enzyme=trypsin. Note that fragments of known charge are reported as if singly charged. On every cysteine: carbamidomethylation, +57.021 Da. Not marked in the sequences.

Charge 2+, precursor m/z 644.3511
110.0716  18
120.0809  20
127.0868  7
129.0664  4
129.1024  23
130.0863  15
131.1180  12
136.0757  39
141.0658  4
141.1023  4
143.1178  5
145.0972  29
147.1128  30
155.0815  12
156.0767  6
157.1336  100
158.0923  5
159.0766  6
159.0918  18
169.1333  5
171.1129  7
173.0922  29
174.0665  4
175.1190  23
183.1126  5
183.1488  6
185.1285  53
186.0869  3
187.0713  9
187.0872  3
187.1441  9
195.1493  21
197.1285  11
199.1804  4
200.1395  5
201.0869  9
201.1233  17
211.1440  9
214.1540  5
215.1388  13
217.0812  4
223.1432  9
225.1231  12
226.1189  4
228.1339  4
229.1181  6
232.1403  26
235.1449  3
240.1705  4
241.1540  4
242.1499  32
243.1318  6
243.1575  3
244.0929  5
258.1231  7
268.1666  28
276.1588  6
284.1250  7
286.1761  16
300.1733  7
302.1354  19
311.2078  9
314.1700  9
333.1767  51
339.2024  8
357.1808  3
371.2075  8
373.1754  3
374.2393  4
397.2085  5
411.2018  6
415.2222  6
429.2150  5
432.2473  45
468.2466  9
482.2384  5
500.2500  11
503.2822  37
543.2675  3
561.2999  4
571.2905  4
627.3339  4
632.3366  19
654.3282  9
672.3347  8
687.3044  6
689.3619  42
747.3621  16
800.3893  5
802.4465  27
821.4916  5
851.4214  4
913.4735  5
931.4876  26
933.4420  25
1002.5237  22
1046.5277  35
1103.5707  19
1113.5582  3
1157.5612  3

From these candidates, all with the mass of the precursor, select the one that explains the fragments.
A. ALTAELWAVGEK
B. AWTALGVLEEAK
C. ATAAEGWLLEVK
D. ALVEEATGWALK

It's A: ALTAELWAVGEK.

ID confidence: confident
Annotated peaks: y1 147.11, y2 276.16, y3 333.18, y4 432.25, y5 503.28, y6 689.36, y7 802.45, y8 931.49, y9 1002.52, y10 1103.57, b2 185.13, b3 286.18, y1-H2O 129.10, y1-NH3 130.09, y4-NH3 415.22, y6-NH3 672.33, y8-H2O 913.47, b3-H2O 268.17, b4-H2O 339.20, b5-H2O 468.25, a2 157.13, internal AV-CO 143.12, internal TA-CO 145.10, internal TA-H2O 155.08, internal GE-CO 159.08, internal AV 171.11, internal TA 173.09, internal GE 187.07, internal LT-CO 187.14, internal LT-H2O 197.13, internal AE 201.09, internal LT 215.14, internal EL-H2O 225.12, internal AVG 228.13, internal EL 243.13, internal WA 258.12, internal TAE-H2O 284.13, internal LW 300.17, internal TAE 302.14, internal AEL 314.17, internal LWA 371.21, internal ELW-H2O 411.20, internal ELW 429.22, internal AELW 500.25, imm(W) 159.09